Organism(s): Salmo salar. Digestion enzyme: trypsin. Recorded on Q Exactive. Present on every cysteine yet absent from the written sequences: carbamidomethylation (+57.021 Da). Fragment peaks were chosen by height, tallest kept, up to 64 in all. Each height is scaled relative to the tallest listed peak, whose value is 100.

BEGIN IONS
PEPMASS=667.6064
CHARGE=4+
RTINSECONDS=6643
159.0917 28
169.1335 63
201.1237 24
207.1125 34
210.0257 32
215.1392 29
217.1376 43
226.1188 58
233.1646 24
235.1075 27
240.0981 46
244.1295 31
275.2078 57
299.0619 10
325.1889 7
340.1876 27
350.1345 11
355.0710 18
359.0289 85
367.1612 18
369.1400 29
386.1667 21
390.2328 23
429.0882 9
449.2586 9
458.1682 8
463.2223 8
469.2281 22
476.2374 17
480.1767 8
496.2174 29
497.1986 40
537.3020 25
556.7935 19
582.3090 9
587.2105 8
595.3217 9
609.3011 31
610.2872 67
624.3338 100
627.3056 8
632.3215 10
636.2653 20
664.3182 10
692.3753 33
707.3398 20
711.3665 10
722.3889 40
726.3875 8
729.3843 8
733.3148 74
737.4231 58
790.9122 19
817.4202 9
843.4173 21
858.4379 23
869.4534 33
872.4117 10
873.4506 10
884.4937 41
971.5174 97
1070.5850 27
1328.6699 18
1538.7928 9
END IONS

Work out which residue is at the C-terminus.
Lysine [K].

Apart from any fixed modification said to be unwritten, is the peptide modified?
No, none.

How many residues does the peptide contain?
22 residues in total.

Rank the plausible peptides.
QQEQILFKNPLEEVSFISFDKK
How sure: secure, 99%

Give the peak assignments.
275.2078 -> y2, 390.2328 -> y3, 537.3020 -> y4, 624.3338 -> y5, 737.4231 -> y6, 884.4937 -> y7, 971.5174 -> y8, 1070.5850 -> y9, 1328.6699 -> y11, 1538.7928 -> y13, 386.1667 -> b3, 627.3056 -> b5, 240.0981 -> b2-NH3, 369.1400 -> b3-NH3, 496.2174 -> b4-H2O, 497.1986 -> b4-NH3, 609.3011 -> b5-H2O, 610.2872 -> b5-NH3, 722.3889 -> b6-H2O, 869.4534 -> b7-H2O, 556.7935 -> b9-NH3^2+, 726.3875 -> b12-NH3^2+, 201.1237 -> int IS, 207.1125 -> int SF-CO, 235.1075 -> int SF, 244.1295 -> int DK, 325.1889 -> int NPL, 340.1876 -> int PLE, 350.1345 -> int SFD, 469.2281 -> int PLEE

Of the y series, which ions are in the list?
y2, y3, y4, y5, y6, y7, y8, y9, y11 and y13.